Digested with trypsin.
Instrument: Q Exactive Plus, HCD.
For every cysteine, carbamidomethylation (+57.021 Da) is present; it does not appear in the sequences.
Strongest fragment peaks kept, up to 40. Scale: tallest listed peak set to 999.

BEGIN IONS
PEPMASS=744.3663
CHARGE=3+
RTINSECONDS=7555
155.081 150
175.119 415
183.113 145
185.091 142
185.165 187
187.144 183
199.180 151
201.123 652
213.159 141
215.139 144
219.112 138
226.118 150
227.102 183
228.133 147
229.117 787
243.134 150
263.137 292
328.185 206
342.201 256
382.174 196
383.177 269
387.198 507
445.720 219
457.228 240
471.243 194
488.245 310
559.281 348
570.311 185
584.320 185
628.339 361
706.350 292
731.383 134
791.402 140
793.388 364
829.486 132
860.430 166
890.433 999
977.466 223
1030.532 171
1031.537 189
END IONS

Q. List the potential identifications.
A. VEVEILDLNDNSPSFATPDR, 99%

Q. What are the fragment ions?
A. y1 = 175.119; internal SP = 185.091; a2 = 201.123; internal EI-CO = 215.139; internal FA = 219.112; internal LN = 228.133; b2 = 229.117; internal EI = 243.134; b3 = 328.185; internal VEI = 342.201; y3 = 387.198; y8++ = 445.720; b4 = 457.228; internal EVEI = 471.243; y4 = 488.245; y5 = 559.281; b5 = 570.311; y6 = 706.350; y7 = 793.388; y8 = 890.433; y9 = 977.466

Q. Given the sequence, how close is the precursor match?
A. Theoretical m/z = 744.3657, thus error = +0.8 ppm.

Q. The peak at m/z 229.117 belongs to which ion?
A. The ion observed at m/z 229.117 is b2. It represents the first 2 residues (VE), charge 1+.

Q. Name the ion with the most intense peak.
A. Peak m/z 890.433 -> y8: the last 8 residues (PSFATPDR), charge 1+.

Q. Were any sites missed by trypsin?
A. No missed sites.